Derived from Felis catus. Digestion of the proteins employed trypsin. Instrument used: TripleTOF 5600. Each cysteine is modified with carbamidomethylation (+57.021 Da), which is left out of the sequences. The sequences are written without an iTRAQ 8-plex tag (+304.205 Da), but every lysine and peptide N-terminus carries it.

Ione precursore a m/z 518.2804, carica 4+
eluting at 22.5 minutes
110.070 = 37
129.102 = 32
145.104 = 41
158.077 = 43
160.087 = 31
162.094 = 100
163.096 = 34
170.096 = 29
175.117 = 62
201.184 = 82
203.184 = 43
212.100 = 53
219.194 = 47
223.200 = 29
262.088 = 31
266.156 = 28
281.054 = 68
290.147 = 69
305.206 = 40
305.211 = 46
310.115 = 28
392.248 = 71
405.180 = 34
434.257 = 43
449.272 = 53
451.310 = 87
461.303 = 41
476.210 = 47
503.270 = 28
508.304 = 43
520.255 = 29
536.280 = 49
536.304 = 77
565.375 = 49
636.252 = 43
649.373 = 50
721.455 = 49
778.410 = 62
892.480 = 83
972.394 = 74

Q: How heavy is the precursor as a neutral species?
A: The neutral mass is 2069.092 Da, from (m/z − 1.00728) × 4.

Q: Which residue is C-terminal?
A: K (lysine).

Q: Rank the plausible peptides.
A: SGSLENM(ox)PNVGVNK (0.99)

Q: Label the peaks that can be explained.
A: 451.31: y1 +K | 565.38: y2 +N | 721.46: y4 +GV | 392.25: b1 +S | 449.27: b2 +G | 536.30: b3 +S | 649.37: b4 +L | 778.41: b5 +E | 892.48: b6 +N | 508.30: a3

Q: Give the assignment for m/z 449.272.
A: It is b2 at m/z 449.272: the first 2 residues (SG), charge 1+.

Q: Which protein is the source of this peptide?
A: Biliverdin reductase catalytic domain-containing protein (A0ABI7VQR8), residues 131 to 144; number of other genes with the same peptide: 3.